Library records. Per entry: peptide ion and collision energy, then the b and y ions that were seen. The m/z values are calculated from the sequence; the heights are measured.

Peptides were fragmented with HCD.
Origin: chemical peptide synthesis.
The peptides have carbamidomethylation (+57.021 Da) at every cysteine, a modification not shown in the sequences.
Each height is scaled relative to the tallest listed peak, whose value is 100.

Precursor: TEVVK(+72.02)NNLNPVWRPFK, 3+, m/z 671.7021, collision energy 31
147.113[11%] (y1) / 231.098[100%] (b2) / 330.166[38%] (b3) / 367.211[2%] (y5²⁺) / 391.234[6%] (y3) / 429.222[18%] (b7²⁺) /
465.271[7%] (y7²⁺) / 485.764[3%] (b8²⁺) / 522.293[1%] (y8²⁺) / 542.785[1%] (b9²⁺) / 547.335[11%] (y4) / 578.835[2%] (y9²⁺) /
629.350[6%] (b5) / 635.856[1%] (y10²⁺) / 640.846[1%] (b11²⁺) / 692.878[8%] (y11²⁺) / 733.414[18%] (y5) / 743.393[3%] (b6) /
792.936[24%] (y12²⁺) / 832.483[5%] (y6) / 842.470[20%] (y13²⁺) / 857.436[6%] (b7) / 892.004[15%] (y14²⁺) / 929.536[49%] (y7) /
956.526[3%] (y15²⁺) / 970.520[5%] (b8) / 1043.578[18%] (y8) / 1084.563[1%] (b9) / 1156.663[3%] (y9) / 1270.705[3%] (y10) /
1384.748[3%] (y11)

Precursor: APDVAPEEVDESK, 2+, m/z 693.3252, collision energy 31
147.113[76%] (y1) / 169.097[25%] (b2) / 234.145[11%] (y2) / 284.124[49%] (b3) / 383.193[46%] (b4) / 454.230[18%] (b5) /
466.714[7%] (y8²⁺) / 478.214[13%] (y4) / 502.233[3%] (y9²⁺) / 577.283[15%] (y5) / 657.807[8%] (y12²⁺) / 706.325[6%] (y6) /
835.368[3%] (y7) / 908.436[1%] (b9) / 932.421[100%] (y8) / 1003.458[40%] (y9) / 1023.463[2%] (b10) / 1102.526[12%] (y10) /
1217.553[18%] (y11) / 1314.606[1%] (y12)

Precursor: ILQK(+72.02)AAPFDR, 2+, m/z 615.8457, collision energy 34
175.119[35%] (y1) / 227.175[19%] (b2) / 290.146[3%] (y2) / 355.234[12%] (b3) / 437.214[3%] (y3) / 438.732[2%] (y7²⁺) /
502.762[6%] (y8²⁺) / 534.267[77%] (y4) / 555.350[6%] (b4) / 559.304[1%] (y9²⁺) / 605.304[54%] (y5) / 626.387[2%] (b5) /
676.341[100%] (y6) / 697.424[1%] (b6) / 876.457[79%] (y7) / 1004.516[57%] (y8) / 1056.572[1%] (b9) / 1117.600[9%] (y9)